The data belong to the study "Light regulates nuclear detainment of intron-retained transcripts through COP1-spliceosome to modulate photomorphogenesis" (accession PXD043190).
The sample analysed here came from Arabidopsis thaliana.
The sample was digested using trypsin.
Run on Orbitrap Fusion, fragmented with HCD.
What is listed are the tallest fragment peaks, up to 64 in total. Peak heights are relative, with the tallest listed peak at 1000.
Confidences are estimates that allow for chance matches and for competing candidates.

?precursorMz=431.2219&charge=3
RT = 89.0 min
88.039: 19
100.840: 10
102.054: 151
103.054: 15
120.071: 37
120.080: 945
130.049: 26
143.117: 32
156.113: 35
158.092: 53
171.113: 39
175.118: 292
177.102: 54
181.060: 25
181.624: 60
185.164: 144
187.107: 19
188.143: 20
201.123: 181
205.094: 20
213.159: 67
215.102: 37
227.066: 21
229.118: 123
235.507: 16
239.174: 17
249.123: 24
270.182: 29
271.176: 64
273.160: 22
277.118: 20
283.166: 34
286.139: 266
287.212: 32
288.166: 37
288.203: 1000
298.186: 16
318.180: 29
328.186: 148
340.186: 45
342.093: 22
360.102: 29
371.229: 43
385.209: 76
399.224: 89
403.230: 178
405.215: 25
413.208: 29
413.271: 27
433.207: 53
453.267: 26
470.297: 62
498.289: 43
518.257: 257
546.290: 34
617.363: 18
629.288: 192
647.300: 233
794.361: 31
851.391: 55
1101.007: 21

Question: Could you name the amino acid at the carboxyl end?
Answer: R, arginine.

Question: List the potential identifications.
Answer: LVDLGFEDDIR
Chance of being right: 99%
Other possibilities: nothing close

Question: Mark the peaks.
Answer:
imm. D	88.039
imm. E	102.054
imm. F	120.080
internal-LG-CO	143.117
y1-NH3	158.092
internal-LG	171.113
y1	175.118
a2	185.164
internal-VD-CO	187.107
internal-DL-CO	201.123
b2	213.159
internal-VD	215.102
internal-DL	229.118
internal-FE-CO	249.123
y2-NH3	271.176
internal-FE	277.118
internal-DLG	286.139
y2	288.203
internal-LGF	318.180
b3	328.186
internal-EDD-H2O	342.093
internal-EDD	360.102
internal-VDLG	385.209
y3	403.230
internal-DLGF	433.207
a5	470.297
b5	498.289
y4	518.257
y5-H2O	629.288
y5	647.300
y6	794.361
y7	851.391

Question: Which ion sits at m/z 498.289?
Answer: Assignment for m/z 498.289: b5, i.e. the first 5 residues (LVDLG), charge 1+.

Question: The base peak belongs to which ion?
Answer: The ion observed at m/z 288.203 is y2. It represents the last 2 residues (IR), charge 1+.

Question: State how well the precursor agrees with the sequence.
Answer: Calc. m/z 431.2225, error -1.3 ppm.

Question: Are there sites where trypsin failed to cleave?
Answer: Missed sites: 0.